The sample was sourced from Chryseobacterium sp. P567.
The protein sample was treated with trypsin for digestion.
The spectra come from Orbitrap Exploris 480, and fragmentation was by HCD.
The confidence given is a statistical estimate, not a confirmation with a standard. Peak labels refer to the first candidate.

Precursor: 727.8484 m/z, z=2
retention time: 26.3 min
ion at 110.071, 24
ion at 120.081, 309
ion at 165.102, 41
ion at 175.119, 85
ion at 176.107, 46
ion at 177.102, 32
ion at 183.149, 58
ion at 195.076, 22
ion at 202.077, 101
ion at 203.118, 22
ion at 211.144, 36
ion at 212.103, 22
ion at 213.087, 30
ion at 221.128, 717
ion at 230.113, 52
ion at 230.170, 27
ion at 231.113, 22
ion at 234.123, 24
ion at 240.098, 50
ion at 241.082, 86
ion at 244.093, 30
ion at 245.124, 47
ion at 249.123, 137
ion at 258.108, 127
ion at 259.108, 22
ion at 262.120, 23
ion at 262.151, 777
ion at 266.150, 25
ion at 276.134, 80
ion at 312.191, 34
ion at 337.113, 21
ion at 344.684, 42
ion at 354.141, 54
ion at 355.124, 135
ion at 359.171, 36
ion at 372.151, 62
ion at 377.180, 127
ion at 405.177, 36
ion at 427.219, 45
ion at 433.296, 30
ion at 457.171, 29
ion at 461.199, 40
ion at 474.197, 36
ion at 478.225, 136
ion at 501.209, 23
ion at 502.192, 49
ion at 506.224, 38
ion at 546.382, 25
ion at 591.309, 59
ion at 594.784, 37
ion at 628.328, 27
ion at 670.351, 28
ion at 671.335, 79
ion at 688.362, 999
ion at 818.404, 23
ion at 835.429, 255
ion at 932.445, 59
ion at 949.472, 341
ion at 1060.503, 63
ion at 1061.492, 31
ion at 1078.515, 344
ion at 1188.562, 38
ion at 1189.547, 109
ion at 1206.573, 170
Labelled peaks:
| m/z | ion |
|---|---|
| 120.081 | immonium F |
| 175.119 | y1 |
| 183.149 | int(PI-CO) |
| 211.144 | int(PI) |
| 221.128 | a2 |
| 230.113 | int(QE-CO) |
| 231.113 | b2-H2O |
| 234.123 | int(NF-CO) |
| 240.098 | int(QE-H2O) |
| 244.093 | int(EN) |
| 245.124 | y2-NH3 |
| 249.123 | b2 |
| 258.108 | int(QE) |
| 262.120 | int(NF) |
| 262.151 | y2 |
| 276.134 | int(FQ) |
| 312.191 | int(PIT) |
| 344.684 | y6 2+ |
| 354.141 | int(QEN-H2O) |
| 359.171 | b3-H2O |
| 372.151 | int(QEN) |
| 377.180 | b3 |
| 405.177 | int(FQE) |
| 427.219 | int(PITD) |
| 461.199 | y4-NH3 |
| 478.225 | y4 |
| 506.224 | b4 |
| 591.309 | y5 |
| 594.784 | y10-H2O 2+ |
| 670.351 | y6-H2O |
| 671.335 | y6-NH3 |
| 688.362 | y6 |
| 818.404 | y7-NH3 |
| 835.429 | y7 |
| 932.445 | y8-NH3 |
| 949.472 | y8 |
| 1060.503 | b9-H2O |
| 1061.492 | b9-NH3 |
| 1078.515 | b9 |
| 1188.562 | y10-H2O |
| 1189.547 | y10-NH3 |
| 1206.573 | y10 |
Candidate sequences:
1) TFQENFPITDSR [almost certain, 99%]
Modifications: none
Calculated mass: 1453.6838 Da
Intensity explained: 87%
Bonds covered: 10 of 11
Precursor neutral mass: 1453.682 Da